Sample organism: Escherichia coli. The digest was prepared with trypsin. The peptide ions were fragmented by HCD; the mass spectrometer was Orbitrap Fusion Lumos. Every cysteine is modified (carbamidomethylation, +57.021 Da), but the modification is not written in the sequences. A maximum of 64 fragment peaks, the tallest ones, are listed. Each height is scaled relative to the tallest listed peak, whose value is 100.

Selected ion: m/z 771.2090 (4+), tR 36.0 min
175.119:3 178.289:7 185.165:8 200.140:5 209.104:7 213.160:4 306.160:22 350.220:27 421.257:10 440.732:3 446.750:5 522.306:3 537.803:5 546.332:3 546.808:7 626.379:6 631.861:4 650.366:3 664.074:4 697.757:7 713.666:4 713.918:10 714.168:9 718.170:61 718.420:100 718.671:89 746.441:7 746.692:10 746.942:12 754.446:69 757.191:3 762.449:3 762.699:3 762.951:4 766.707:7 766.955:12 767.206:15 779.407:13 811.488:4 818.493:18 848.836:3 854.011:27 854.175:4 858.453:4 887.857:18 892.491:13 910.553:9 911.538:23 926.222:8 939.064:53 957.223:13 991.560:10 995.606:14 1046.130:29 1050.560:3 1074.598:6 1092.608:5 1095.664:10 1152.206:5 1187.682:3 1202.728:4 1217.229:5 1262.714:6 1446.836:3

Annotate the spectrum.
175.119 y(1)
185.165 a(2)
200.140 internal AK
209.104 internal HA
213.160 b(2)
306.160 y(2)
350.220 b(3)
421.257 b(4)
446.750 b(8) 2+
522.306 b(5)
537.803 b(10)-H2O 2+
546.808 b(10) 2+
626.379 y(17) 3+
631.861 b(12) 2+
650.366 b(6)
664.074 y(18) 3+
697.757 y(19) 3+
718.170 y(26) 4+
718.420 y(26) 4+ isotope
718.671 y(26) 4+ 2nd isotope
746.441 y(27) 4+
746.692 y(27) 4+ isotope
746.942 y(27) 4+ 2nd isotope
754.446 y(13) 2+
766.707 p-H2O 4+
766.955 p-NH3 4+
767.206 p-NH3 4+ isotope
779.407 b(7)
811.488 y(22) 3+
818.493 y(14) 2+
854.011 y(15) 2+
854.175 y(23) 3+
858.453 y(7)
887.857 y(24) 3+
892.491 b(8)
910.553 y(16) 2+
911.538 y(25) 3+
926.222 b(26) 3+
939.064 y(17) 2+
957.223 y(26) 3+
991.560 b(9)
995.606 y(18) 2+
1046.130 y(19) 2+
1074.598 b(10)-H2O
1092.608 b(10)
1095.664 y(20) 2+
1152.206 y(21) 2+
1187.682 b(11)-H2O
1262.714 b(12)
1446.836 b(14)

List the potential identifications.
1. VLHATQELVTLGLAKPILIGRPNVIEMR, probability 99%